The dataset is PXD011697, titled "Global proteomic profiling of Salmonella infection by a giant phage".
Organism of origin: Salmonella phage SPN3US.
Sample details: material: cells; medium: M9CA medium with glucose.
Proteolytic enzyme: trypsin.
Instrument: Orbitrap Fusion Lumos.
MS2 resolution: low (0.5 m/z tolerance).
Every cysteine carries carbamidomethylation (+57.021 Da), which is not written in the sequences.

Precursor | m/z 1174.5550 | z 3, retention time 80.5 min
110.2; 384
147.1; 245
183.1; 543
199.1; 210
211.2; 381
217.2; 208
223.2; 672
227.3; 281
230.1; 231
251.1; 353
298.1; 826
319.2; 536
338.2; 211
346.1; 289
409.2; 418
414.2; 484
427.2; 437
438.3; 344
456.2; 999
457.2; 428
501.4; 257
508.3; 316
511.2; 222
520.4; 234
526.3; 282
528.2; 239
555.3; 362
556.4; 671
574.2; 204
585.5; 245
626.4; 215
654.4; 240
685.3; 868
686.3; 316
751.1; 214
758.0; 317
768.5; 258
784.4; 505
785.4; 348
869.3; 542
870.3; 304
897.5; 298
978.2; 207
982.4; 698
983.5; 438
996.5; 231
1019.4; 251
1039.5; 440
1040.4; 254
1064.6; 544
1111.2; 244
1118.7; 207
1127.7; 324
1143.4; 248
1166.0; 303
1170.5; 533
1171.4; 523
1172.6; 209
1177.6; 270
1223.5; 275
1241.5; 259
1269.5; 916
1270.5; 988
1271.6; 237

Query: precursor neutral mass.
3520.643 Da; that is (m/z − 1.00728) times 3.

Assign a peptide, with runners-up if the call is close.
HISCQNEIGMVPISEEEVTQEDVENVVHTAK (99%)

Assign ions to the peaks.
147.1 y1+, 319.2 y3+, 456.2 y4+, 555.3 y5+, 654.4 y6+, 768.5 y7+, 897.5 y8+, 996.5 y9+, 556.4 y10++, 978.2 y17++, 1270.5 y23++, 251.1 b2+, 338.2 b3+, 869.3 b7+, 982.4 b8+, 1039.5 b9+, 520.4 b9++, 1170.5 b10+, 1269.5 b11+, 1223.5 y11-NH3+, 223.2 a2+, 626.4 b5+ or b11-H2O++, 110.2 immonium H, 870.3 b7+ 13C, 983.5 b8+ 13C, 1040.4 b9+ 13C

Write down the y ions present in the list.
y1, y3, y4, y5, y6, y7, y8, y9, y10, y17 and y23.